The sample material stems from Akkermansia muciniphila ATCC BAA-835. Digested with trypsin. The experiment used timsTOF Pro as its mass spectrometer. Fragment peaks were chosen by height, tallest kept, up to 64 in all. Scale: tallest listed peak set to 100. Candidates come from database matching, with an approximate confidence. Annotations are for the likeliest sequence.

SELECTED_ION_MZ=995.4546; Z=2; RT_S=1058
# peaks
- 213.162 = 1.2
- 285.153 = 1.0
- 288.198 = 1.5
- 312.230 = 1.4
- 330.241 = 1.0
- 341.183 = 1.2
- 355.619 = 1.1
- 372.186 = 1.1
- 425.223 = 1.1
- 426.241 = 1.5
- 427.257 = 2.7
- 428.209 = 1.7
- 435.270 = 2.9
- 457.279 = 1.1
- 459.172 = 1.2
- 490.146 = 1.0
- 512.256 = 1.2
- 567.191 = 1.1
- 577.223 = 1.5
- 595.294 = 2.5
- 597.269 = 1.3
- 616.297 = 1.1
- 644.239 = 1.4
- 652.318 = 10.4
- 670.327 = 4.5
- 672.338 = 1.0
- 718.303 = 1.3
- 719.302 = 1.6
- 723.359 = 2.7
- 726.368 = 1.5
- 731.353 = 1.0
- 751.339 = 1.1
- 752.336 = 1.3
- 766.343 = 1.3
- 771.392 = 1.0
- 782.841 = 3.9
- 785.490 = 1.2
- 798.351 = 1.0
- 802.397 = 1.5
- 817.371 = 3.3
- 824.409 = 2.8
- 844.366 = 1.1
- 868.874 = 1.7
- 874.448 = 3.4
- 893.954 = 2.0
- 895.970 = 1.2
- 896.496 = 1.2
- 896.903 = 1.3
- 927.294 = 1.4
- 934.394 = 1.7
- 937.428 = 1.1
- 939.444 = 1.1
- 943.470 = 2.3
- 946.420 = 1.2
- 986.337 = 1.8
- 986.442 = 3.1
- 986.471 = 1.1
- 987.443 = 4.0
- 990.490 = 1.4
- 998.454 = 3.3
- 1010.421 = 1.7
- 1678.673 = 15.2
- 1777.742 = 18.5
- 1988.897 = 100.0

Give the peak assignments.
[(288.198, "y2 +IR"), (435.270, "y3 +F"), (595.294, "y4 +C[+57.0215]"), (652.318, "y5 +G"), (723.359, "y6 +A"), (824.409, "y7 +T"), (1678.673, "y15"), (1777.742, "y16 +V"), (213.162, "b2 +VL"), (312.230, "b3 +V"), (427.257, "b4 +N[+0.9840]"), (670.327, "b7 +GGE"), (817.371, "b8 +M[+15.9949]"), (986.442, "precursor-H2O++")]

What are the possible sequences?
{"VLVN[+0.9840]GGEM[+15.9949]YGETAGC[+57.0215]FIR": 0.99}